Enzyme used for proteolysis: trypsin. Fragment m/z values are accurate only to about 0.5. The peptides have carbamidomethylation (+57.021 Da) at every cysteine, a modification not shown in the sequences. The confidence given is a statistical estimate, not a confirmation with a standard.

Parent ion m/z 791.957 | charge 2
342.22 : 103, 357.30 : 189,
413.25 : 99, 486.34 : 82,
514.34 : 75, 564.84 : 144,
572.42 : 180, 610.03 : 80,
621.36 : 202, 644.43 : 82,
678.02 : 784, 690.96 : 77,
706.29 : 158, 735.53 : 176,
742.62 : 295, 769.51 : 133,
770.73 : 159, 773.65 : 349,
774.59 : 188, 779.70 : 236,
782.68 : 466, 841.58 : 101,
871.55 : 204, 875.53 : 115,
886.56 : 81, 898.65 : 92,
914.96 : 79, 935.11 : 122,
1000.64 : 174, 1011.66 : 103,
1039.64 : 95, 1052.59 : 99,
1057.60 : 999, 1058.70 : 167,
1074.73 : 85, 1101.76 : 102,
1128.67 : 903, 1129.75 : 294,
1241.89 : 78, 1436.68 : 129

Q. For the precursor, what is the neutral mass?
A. By the relation M = (m/z − 1.00728) × 2, M is 1581.899 Da.

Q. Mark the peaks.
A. y3 +PIK (357.30); y5 +SK (572.42); y7 +GL (742.62); y8 +E (871.55); y9 +E (1000.64); y10 +G (1057.60); y11 +A (1128.67); y11^2 (564.84); y12 +I (1241.89); y12^2 (621.36); y13^2 +L (678.02); y14^2 +D (735.53); b3 +LDL (342.22); b8 (841.58); b10 +GL (1011.66); y10-H2O (1039.64); prec-H2O^2 (782.68); y10 13C (1058.70); y11 13C (1129.75)

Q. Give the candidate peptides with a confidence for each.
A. LDLIAGEEGLSKPIK [99%]

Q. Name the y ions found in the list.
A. y3, y5, y7, y8, y9, y10, y11, y12, y13 and y14.